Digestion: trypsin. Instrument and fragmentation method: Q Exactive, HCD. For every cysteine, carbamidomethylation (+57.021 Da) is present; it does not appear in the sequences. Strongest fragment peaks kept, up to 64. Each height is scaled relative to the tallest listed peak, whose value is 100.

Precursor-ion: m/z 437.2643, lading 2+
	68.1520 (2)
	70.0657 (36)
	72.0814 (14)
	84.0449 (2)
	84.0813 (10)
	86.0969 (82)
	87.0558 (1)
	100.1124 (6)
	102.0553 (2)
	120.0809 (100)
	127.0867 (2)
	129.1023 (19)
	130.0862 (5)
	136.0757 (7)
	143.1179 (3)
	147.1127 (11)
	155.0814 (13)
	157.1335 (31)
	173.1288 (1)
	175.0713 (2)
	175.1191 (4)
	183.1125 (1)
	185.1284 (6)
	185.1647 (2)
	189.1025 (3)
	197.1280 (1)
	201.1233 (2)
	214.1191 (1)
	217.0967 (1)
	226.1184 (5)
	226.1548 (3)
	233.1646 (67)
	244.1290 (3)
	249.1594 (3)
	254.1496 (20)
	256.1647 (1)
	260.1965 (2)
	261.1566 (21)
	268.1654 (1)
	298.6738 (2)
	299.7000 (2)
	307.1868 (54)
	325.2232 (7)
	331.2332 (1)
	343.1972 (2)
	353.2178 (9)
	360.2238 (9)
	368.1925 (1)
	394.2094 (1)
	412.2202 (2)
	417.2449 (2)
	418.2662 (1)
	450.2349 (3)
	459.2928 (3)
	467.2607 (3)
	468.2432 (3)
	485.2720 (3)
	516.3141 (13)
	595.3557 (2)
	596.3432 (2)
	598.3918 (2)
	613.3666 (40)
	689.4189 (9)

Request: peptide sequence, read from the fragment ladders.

A precursor at m/z 437.2643 with charge 2+ means a neutral mass of 872.514 Da.

The y-ion series, read from the C-terminus, with a start of 19.018 (water plus a proton):
y1 147.1127: +128.0949 = K
y3 360.2238: +213.1111 = maybe G + R, or N + V; order not shown
y4 459.2928: +99.0690 = V
y5 516.3141: +57.0213 = G
Step from the final y ion to the whole peptide (MH+): 357.21 = a gap, not read here

From the N-terminus, the b series, with one proton (1.007) as its origin:
b2 261.1566: +260.1493 = maybe F + L/I; order not shown
b(n) 613.3666: +352.2100 = a gap, not read here
From the last b ion up to MH+ less water: 242.14 = maybe E + L/I, or K + N; order not shown

The complement of y 516.3141 lies 97.06 from b 261.1566: P
The complement of y 360.2238 lies 99.06 from b 613.3666: V
The complement of y 147.1127 lies 114.05 from b 613.3666: N

Partial sequence: [260.1493]PGVVNK.

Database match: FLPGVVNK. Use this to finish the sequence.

FL accounts for the 260.1493 gap (calc. 260.152).
Total: 872.512 Da calculated, 872.514 Da from the precursor.

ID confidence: confident
Peaks accounted for:
147.1127,y1
360.2238,y3
459.2928,y4
516.3141,y5
307.1868,y6²⁺
261.1566,b2
613.3666,b6
129.1023,y1-H2O
130.0862,y1-NH3
244.1290,y2-NH3
343.1972,y3-NH3
596.3432,y6-NH3
298.6738,y6-NH3²⁺
595.3557,b6-H2O
233.1646,a2
127.0867,int. PG-CO
155.0814,int. PG
214.1191,int. VN
254.1496,int. PGV
256.1647,int. GVV
268.1654,int. LPG
353.2178,int. PGVV
467.2607,int. PGVVN
70.0657,imm P
72.0814,imm V
84.0813,imm K-NH3
86.0969,imm L/I
87.0558,imm N
120.0809,imm F